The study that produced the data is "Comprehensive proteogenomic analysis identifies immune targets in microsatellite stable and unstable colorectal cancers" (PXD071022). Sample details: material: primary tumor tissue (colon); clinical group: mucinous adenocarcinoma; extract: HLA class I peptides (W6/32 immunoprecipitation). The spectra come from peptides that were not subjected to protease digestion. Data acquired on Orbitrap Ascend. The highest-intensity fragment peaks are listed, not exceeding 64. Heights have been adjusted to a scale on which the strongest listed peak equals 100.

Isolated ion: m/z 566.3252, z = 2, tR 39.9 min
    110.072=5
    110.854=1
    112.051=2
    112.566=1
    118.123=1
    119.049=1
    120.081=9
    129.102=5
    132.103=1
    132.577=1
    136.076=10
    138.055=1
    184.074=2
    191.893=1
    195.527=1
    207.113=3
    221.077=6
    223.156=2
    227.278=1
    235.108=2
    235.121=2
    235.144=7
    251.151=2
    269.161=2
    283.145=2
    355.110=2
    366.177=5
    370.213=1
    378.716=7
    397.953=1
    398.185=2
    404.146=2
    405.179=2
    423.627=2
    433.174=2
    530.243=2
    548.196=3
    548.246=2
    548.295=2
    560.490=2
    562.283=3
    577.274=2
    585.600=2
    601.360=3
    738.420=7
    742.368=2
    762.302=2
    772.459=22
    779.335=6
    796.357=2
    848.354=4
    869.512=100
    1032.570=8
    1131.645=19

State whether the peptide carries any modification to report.
Nope.

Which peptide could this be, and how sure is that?
  VYPPIRHHL, 99%

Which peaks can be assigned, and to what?
110.072,immonium H
132.103,y1
136.076,immonium Y
235.144,a2
251.151,y2-18
269.161,y2
601.360,internal-PPIRH
738.420,internal-PPIRHH
772.459,y6
869.512,y7
1032.570,y8
1131.645,parent

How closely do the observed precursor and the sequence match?
With a calculated m/z of 566.3247, the error comes to +0.8 ppm.

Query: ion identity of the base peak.
The signal at m/z 869.512 is annotated y7: the last 7 residues (PPIRHHL), charge 1+.